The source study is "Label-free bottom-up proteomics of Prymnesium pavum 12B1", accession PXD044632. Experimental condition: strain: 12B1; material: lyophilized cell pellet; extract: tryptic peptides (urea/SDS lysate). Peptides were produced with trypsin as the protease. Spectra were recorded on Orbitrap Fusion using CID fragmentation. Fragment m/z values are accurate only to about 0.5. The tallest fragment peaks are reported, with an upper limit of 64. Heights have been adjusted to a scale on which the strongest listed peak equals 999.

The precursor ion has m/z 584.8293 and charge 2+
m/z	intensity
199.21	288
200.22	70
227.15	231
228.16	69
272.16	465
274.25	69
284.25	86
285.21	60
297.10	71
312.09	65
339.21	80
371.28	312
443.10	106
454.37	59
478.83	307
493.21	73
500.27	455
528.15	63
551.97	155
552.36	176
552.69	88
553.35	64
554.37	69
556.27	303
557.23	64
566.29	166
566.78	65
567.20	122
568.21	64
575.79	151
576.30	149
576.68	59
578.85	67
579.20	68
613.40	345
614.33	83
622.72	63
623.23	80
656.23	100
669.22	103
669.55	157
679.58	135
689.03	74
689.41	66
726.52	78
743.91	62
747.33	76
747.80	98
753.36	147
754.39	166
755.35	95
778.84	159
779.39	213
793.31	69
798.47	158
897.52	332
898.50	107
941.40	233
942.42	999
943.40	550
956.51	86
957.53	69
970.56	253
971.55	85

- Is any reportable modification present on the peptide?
  No modifications to list.

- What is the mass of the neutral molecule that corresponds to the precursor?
  1167.644 Da, from (m/z − 1.00728) × 2.

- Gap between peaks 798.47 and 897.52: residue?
  The two peaks differ by 99.05; this matches valine (V), residue mass 99.07.

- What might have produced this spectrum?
  VVDELIEVPR
Confidence in the match: almost certain

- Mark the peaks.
  b2 = 199.21; y2 = 272.16; y3 = 371.28; b4 = 443.10; y4 = 500.27; b5 = 556.27; b5 13C = 557.23; precursor-H2O²⁺ = 575.79; y5 = 613.40; y5 13C = 614.33; b6 = 669.55; y6 = 726.52; b7 = 798.47; b8 = 897.52; b8 13C = 898.50; y8 = 970.56; y8 13C = 971.55